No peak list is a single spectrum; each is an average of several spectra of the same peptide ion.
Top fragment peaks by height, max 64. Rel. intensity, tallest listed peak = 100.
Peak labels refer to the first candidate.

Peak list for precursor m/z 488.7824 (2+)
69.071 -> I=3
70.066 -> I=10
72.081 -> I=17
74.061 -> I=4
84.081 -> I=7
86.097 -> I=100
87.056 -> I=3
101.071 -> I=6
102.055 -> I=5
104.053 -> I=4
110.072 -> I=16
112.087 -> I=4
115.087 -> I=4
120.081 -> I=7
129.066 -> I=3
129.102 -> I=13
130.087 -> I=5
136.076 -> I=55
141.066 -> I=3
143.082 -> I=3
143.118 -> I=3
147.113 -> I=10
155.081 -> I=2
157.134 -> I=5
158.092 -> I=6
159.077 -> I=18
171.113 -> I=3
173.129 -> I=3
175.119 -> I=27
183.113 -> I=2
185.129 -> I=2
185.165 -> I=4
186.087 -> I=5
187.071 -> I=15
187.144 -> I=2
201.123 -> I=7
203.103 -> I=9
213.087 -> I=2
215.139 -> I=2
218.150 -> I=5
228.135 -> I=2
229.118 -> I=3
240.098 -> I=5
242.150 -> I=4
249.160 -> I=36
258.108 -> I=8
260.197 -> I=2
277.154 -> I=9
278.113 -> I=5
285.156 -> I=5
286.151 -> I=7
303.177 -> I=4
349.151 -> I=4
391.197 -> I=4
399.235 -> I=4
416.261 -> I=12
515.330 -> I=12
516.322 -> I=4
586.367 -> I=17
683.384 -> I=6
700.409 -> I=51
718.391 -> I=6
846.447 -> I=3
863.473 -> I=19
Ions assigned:
- 86.097: imm L/I
- 136.076: imm Y
- 700.409: y6
- 249.160: a2
- 175.119: y1
- 863.473: y7
- 72.081: imm V
- 586.367: y5
- 416.261: y3
- 515.330: y4
- 277.154: b2
- 286.151: y2-17
- 158.092: y1-17
- 101.071: imm Q
- 683.384: y6-17
- 285.156: internal-NAV
- 278.113: internal-YN
- 186.087: internal-NA
- 399.235: y3-17
- 303.177: y2
- 349.151: internal-YNA
- 112.087: imm R-17
- 391.197: b3
- 242.150: internal-LQ
- 846.447: y7-17
- 171.113: internal-AV
- 87.056: imm N
- 143.118: internal-AV-28
Match: IYNAVLQR [high, 99%]
Formula: C44H73N13O12 | Monoisotopic mass: 975.5502 Da | Source protein: Glc operon transcriptional activator (glcC, P0ACL5) | Protein positions: 205-212 | Species: Escherichia coli

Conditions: Sample species: Escherichia coli. The technique used to fragment the peptides was HCD.